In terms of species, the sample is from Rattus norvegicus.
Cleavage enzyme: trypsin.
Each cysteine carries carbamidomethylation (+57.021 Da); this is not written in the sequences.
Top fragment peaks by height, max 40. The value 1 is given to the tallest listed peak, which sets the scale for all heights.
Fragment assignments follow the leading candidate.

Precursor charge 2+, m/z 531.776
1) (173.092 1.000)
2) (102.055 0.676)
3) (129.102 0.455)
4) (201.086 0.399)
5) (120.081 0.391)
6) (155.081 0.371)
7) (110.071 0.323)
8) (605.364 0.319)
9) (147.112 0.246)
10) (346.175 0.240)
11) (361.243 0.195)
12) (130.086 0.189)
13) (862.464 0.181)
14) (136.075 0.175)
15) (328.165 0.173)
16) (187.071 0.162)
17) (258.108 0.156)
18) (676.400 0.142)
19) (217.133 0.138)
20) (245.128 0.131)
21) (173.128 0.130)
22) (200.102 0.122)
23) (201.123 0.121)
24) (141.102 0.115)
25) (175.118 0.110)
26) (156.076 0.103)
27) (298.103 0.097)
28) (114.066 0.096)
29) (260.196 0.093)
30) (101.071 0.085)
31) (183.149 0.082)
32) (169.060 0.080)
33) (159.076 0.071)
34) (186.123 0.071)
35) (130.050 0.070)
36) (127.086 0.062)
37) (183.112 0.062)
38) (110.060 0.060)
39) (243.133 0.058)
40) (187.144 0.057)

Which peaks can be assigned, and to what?
y(1) +K at 147.112 | y(2) +L at 260.196 | y(3) +T at 361.243 | y(5) +PF at 605.364 | y(6) +A at 676.400 | y(8) +GE at 862.464 | b(2) +AE at 201.086 | b(3) +G at 258.108 | y(1)-H2O at 129.102 | y(1)-NH3 at 130.086 | a(2) at 173.092 | int(EG-CO) at 159.076 | int(EG-H2O) at 169.060 | int(EG) at 187.071 | int(PF-CO) at 217.133 | int(PF) at 245.128 | int(PFT-H2O) at 328.165 | int(PFT) at 346.175 | imm(E) at 102.055 | imm(F) at 120.081

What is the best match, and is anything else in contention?
AEGEAPFTLK 99%

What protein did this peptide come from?
Alpha-1-macroglobulin (A1m, Q63041), residues 1359 to 1368; number of other genes with the same peptide: 1.